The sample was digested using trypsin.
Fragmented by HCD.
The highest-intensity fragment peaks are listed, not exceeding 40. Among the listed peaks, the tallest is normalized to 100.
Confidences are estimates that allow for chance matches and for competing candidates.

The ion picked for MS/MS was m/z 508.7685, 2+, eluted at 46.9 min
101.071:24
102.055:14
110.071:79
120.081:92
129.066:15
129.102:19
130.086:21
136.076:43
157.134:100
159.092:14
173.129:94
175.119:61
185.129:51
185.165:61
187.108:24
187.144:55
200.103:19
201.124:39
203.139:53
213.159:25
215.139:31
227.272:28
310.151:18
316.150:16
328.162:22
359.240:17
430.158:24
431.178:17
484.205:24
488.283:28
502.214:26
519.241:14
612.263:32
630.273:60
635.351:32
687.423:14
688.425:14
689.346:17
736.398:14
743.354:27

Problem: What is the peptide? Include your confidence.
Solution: SLDDAQIALA
Probability correct: 0.99
Also possible: none

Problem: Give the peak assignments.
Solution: 203.139 -> y2, 201.124 -> b2, 316.150 -> b3, 431.178 -> b4, 502.214 -> b5, 630.273 -> b6, 743.354 -> b7, 185.129 -> y2-H2O, 484.205 -> b5-H2O, 612.263 -> b6-H2O, 173.129 -> a2, 430.158 -> DDAQ internal, 101.071 -> Q immonium

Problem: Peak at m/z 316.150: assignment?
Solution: Assignment for m/z 316.150: b3, i.e. the first 3 residues (SLD), charge 1+.

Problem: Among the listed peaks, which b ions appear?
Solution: b2, b3, b4, b5, b6 and b7.